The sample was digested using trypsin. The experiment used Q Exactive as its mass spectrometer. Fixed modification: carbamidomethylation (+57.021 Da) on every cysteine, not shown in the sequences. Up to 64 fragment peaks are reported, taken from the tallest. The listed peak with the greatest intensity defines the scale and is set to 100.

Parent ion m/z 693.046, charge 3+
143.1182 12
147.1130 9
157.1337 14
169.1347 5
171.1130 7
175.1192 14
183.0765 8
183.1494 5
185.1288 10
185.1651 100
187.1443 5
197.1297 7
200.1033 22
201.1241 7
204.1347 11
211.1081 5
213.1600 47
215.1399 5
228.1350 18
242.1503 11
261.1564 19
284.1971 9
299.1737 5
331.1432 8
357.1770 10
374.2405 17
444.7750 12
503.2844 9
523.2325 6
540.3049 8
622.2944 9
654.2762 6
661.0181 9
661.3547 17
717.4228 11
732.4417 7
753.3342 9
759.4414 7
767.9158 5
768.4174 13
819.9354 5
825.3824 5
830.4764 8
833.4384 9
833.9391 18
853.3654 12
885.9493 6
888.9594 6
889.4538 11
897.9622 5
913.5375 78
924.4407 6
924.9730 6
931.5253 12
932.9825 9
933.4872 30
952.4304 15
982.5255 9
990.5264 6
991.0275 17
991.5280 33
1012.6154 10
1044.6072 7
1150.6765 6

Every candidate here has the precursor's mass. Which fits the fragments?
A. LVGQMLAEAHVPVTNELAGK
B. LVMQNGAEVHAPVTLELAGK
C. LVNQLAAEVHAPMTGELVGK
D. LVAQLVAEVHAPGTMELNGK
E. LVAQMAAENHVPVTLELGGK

It's E: LVAQMAAENHVPVTLELGGK.

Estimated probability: 0.99
Ion assignments:
* 147.1130 = y1
* 204.1347 = y2
* 261.1564 = y3
* 374.2405 = y4
* 503.2844 = y5
* 717.4228 = y7
* 913.5375 = y9
* 1012.6154 = y10
* 767.9158 = y15²⁺
* 833.4384 = y16²⁺
* 932.9825 = y18²⁺
* 982.5255 = y19²⁺
* 213.1600 = b2
* 284.1971 = b3
* 888.9594 = y17-NH3²⁺
* 185.1651 = a2
* 143.1182 = int(VA-CO)
* 169.1347 = int(VP-CO)
* 171.1130 = int(VA)
* 187.1443 = int(TL-CO)
* 197.1297 = int(VP)
* 200.1033 = int(AQ)
* 201.1241 = int(VT)
* 215.1399 = int(TL)
* 228.1350 = int(LGG)
* 299.1737 = int(VAQ)
* 331.1432 = int(AQM)
* 357.1770 = int(ELGG)
* 540.3049 = int(PVTLE)
* 833.9391 = y16²⁺+i
* 889.4538 = y17-NH3²⁺+i